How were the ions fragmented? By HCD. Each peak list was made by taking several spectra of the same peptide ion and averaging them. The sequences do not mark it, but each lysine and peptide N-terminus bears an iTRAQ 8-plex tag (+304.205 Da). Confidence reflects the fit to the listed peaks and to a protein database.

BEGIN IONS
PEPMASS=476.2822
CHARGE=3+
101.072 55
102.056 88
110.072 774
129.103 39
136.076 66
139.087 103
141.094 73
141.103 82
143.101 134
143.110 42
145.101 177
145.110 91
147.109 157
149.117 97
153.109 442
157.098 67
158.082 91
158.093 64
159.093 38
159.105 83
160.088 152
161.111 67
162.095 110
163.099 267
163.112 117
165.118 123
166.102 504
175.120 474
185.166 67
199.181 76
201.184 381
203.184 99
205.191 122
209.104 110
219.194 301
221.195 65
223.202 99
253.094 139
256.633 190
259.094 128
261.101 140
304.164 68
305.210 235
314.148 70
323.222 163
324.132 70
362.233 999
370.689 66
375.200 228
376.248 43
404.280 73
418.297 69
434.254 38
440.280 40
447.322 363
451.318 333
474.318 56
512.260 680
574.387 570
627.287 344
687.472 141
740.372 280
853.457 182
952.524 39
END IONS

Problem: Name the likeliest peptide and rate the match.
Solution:
- GIVLLDHAER	firm

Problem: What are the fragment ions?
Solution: 102.056 E immonium; 110.072 H immonium; 158.093 y1-17; 175.120 y1; 209.104 int(HA); 253.094 int(DH); 256.633 y4^2; 304.164 y2; 305.210 cleaved tag; 314.148 y5^2; 324.132 int(DHA); 362.233 b1; 370.689 y6^2; 375.200 y3; 447.322 a2; 512.260 y4; 574.387 b3; 627.287 y5; 687.472 b4; 740.372 y6; 853.457 y7; 952.524 y8

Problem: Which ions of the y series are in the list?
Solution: y1, y2, y3, y4, y5, y6, y7 and y8.

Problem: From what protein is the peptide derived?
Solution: Anaerobic glycerol-3-phosphate dehydrogenase subunit A (glpA, P0A9C0), residues 332 to 341.

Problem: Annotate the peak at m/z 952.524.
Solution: That peak, m/z 952.524, is y8: the last 8 residues (VLLDHAER), charge 1+.

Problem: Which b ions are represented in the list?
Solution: b1, b3 and b4.